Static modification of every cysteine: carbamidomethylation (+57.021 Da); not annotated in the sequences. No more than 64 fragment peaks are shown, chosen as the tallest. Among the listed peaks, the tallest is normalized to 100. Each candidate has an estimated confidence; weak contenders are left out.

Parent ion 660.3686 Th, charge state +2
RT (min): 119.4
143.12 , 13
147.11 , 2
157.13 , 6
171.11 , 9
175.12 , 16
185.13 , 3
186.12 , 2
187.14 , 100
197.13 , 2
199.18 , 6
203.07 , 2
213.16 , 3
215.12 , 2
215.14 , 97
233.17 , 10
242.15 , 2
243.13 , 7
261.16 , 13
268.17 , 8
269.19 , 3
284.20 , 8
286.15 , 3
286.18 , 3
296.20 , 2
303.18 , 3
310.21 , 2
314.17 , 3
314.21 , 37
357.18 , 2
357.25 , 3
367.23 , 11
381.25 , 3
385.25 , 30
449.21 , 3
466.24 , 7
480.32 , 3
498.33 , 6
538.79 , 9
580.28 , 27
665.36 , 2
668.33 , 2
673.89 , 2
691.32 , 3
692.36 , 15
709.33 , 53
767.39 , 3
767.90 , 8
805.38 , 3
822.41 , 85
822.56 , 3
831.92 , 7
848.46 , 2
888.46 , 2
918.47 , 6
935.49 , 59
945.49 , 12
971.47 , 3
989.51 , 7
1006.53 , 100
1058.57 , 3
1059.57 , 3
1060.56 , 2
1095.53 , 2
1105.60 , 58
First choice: TLVAILENYQR (99%)
Modifications: none; Chemical formula: C59H98N16O18; Monoisotopic mass: 1318.7245 Da; Backbone bonds with an ion: 9 of 10; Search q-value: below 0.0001; Protein match: Serine--tRNA ligase (serS, Q6MRK1); Position in protein: 398-408; Neutral mass: 1318.723 Da; Residues whose order the peaks leave open: T1-L2
Ion assignments: 143.12 int. VA-CO | 157.13 int. AI-CO | 171.11 int. VA | 175.12 y1 | 185.13 int. AI | 187.14 a2 | 197.13 b2-H2O | 213.16 int. LV | 215.14 b2 | 243.13 int. LE | 284.20 int. LVA | 286.15 y2-NH3 | 296.20 b3-H2O | 303.18 y2 | 314.21 b3 | 357.18 int. LEN | 357.25 a4 | 367.23 b4-H2O | 385.25 b4 | 449.21 y3-NH3 | 466.24 y3 | 480.32 b5-H2O | 498.33 b5 | 580.28 y4 | 691.32 y5-H2O | 709.33 y5 | 805.38 y6-NH3 | 822.41 y6 | 918.47 y7-NH3 | 935.49 y7 | 989.51 y8-NH3 | 1006.53 y8 | 1105.60 y9

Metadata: Experimental condition: organism: Bdellovibrio bacteriovorus; material: cells; extract: whole cell extract; method: Q Exactive, HCD, 120 min gradient. The proteins had been digested by trypsin. Fragmented using HCD.